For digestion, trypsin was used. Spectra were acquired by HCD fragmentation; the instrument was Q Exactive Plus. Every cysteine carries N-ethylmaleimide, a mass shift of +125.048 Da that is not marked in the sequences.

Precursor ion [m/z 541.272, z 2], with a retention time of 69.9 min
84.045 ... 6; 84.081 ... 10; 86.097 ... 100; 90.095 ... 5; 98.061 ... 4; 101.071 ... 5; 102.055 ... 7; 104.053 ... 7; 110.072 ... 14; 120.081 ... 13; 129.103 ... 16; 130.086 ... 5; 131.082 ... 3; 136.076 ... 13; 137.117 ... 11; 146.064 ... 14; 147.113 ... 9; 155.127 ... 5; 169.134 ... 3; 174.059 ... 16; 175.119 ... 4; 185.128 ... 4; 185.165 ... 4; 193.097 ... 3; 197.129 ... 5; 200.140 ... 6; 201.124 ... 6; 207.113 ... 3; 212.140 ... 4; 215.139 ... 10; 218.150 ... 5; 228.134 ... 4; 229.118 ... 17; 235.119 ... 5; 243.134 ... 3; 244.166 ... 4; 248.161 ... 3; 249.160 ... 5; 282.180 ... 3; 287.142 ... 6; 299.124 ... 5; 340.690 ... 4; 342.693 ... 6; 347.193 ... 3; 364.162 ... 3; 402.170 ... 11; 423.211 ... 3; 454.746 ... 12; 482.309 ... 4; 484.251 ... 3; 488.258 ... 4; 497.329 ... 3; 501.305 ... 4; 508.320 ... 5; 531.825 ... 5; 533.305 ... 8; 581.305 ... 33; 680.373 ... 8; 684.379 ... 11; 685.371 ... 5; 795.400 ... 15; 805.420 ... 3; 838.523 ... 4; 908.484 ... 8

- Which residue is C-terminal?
  Residue: lysine (K).

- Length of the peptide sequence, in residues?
  It has 9 residues.

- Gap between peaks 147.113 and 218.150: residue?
  Taking the difference yields 71.037, in agreement with alanine (A), residue mass 71.037.

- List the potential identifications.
  [Acetyl]-MLDVPHEAK
Conf.: 99%

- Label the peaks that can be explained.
  m/z 84.045: Imm-E-H2O
m/z 84.081: Imm-K-NH3
m/z 86.097: Imm-L/I
m/z 102.055: Imm-E
m/z 104.053: Imm-M
m/z 110.072: Imm-H
m/z 129.103: y1-H2O
m/z 130.086: y1-NH3
m/z 146.064: a1
m/z 147.113: y1
m/z 169.134: internal-VP-CO
m/z 174.059: b1
m/z 197.129: internal-VP
m/z 200.140: y2-H2O
m/z 201.124: y2-NH3
m/z 218.150: y2
m/z 229.118: internal-LD
m/z 235.119: internal-PH
m/z 287.142: b2
m/z 340.690: y6^2
m/z 347.193: y3
m/z 364.162: internal-PHE
m/z 402.170: b3
m/z 454.746: y8^2
m/z 484.251: y4
m/z 581.305: y5
m/z 680.373: y6
m/z 795.400: y7
m/z 908.484: y8

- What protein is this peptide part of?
  UTP--glucose-1-phosphate uridylyltransferase (Ugp, Q9VSW2), residues 1 to 9.

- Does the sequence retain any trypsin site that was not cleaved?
  The peptide contains none.

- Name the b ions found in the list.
  b1, b2 and b3.

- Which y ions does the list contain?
  y1, y2, y3, y4, y5, y6, y7 and y8.